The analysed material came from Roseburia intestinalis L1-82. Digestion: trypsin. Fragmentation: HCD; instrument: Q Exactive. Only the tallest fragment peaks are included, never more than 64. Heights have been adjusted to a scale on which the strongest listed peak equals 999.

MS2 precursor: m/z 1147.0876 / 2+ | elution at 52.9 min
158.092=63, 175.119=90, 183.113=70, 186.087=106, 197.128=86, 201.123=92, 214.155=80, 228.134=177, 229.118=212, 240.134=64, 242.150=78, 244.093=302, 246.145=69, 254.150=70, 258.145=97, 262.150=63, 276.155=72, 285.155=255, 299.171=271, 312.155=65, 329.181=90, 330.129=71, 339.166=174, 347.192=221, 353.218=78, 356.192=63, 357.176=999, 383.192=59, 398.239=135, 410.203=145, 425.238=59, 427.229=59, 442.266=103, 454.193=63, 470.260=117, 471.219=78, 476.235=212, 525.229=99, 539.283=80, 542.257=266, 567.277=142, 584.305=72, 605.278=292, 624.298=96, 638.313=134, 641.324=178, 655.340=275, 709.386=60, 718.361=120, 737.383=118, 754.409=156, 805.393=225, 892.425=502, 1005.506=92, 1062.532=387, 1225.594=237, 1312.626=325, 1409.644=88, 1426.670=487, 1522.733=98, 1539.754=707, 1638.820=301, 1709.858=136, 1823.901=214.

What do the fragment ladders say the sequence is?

At charge 2+, a precursor m/z of 1147.0876 gives a neutral mass of 2292.161 Da.

y ions: C-terminus first, starting mass water plus a proton (19.018):
y2 276.155: +257.137 = possibly E + K, or R + T (order not shown)
y3 347.192: +71.037 = A
y4 476.235: +129.043 = E
y5 605.278: +129.043 = E
y6 718.361: +113.083 = L/I
y7 805.393: +87.032 = S
y8 892.425: +87.032 = S
y9 1005.506: +113.081 = L/I
y10 1062.532: +57.026 = G
y11 1225.594: +163.062 = Y
y12 1312.626: +87.032 = S
y13 1426.670: +114.044 = N
y14 1539.754: +113.084 = L/I
y15 1638.820: +99.066 = V
y16 1709.858: +71.038 = A
y17 1823.901: +114.043 = N
Subtract the last y ion from the whole peptide (MH+): 469.27 = a gap, left open

b ladder, starting at 1.007 for a proton, read from the N-terminus:
b2 229.118: +228.111 = possibly D + L/I, or E + V, or M + P (order not shown)
b3 357.176: +128.058 = Q
b4 470.260: +113.084 = L/I
b5 584.305: +114.045 = N
b6 655.340: +71.035 = A
b7 754.409: +99.069 = V

These steps get as far as <gap 228.111>QLNAVLNSYGLSSLEEA<gap 257.137>, leaving the gaps open. L is written for L/I.

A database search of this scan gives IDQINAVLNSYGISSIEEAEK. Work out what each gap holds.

- ID: calculated 228.111, observed 228.111
- EK: calculated 257.138, observed 257.137
The peptide's calculated mass is 2292.149 Da.

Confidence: 0.99
Annotation:
276.155,y2
347.192,y3
476.235,y4
605.278,y5
718.361,y6
805.393,y7
892.425,y8
1005.506,y9
1062.532,y10
1225.594,y11
1312.626,y12
1426.670,y13
1539.754,y14
1638.820,y15
1709.858,y16
1823.901,y17
229.118,b2
357.176,b3
470.260,b4
584.305,b5
655.340,b6
754.409,b7
258.145,y2-H2O
1409.644,y13-NH3
1522.733,y14-NH3
339.166,b3-H2O
567.277,b5-NH3
638.313,b6-NH3
737.383,b7-NH3
201.123,a2
329.181,a3
442.266,a4
158.092,NA-CO internal
186.087,NA internal
214.155,QI-CO internal
228.134,IN internal
242.150,QI internal
244.093,DQ internal
285.155,NAV internal
299.171,INA internal
330.129,EEA internal
356.192,QIN internal
398.239,INAV internal
427.229,QINA internal
471.219,DQIN internal